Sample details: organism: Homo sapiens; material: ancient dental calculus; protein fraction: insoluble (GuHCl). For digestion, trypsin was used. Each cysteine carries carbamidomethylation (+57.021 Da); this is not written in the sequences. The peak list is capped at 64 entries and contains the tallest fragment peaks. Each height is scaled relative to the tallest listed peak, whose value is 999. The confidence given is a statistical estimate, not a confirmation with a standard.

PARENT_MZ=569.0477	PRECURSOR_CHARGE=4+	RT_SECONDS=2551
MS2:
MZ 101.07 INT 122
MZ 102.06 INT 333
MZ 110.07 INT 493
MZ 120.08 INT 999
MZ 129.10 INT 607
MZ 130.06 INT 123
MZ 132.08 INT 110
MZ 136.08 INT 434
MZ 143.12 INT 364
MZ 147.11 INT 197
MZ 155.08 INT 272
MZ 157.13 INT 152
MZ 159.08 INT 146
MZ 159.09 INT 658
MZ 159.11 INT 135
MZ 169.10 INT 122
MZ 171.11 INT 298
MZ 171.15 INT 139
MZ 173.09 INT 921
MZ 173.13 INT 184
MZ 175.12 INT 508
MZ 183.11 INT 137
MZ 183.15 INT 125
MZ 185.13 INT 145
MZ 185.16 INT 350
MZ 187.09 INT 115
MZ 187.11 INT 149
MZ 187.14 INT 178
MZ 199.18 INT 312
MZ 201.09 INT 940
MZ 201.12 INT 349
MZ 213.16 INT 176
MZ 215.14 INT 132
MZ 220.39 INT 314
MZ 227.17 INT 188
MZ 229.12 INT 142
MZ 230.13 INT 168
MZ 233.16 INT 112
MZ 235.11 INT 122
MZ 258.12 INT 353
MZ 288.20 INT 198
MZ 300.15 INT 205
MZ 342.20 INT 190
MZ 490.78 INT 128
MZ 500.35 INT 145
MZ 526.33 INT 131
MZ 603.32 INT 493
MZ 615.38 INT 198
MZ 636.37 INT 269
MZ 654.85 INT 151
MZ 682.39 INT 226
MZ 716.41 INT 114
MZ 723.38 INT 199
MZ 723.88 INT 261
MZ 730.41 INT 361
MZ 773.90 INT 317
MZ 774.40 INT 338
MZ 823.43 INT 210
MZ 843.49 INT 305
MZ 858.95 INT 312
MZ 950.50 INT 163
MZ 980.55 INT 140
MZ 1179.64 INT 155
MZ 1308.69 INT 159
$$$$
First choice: AEVAWAVTHEGAAHLDDVLLR (99%)
Elemental formula: C101H157N29O31
Theoretical neutral mass: 2272.1600 Da
Error: +0.7 ppm
Explained intensity: 44%
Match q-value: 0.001
Precursor neutral mass: 2272.162 Da
Order not shown by the fragments: A1-E2, A4-W5, G11-A13, V18-L19
Peak annotations: y1 at 175.12 | y2 at 288.20 | y4 at 500.35 | y5 at 615.38 | y6 at 730.41 | y7 at 843.49 | y8 at 980.55 | y8²⁺ at 490.78 | y11 at 1179.64 | y12 at 1308.69 | y12²⁺ at 654.85 | y13²⁺ at 723.38 | y14²⁺ at 773.90 | y15²⁺ at 823.43 | y16²⁺ at 858.95 | b2 at 201.09 | b3 at 300.15 | a2 at 173.09 | imm E at 102.06 | imm H at 110.07 | imm W at 159.09 | y13²⁺ M+1 at 723.88 | y14²⁺ M+1 at 774.40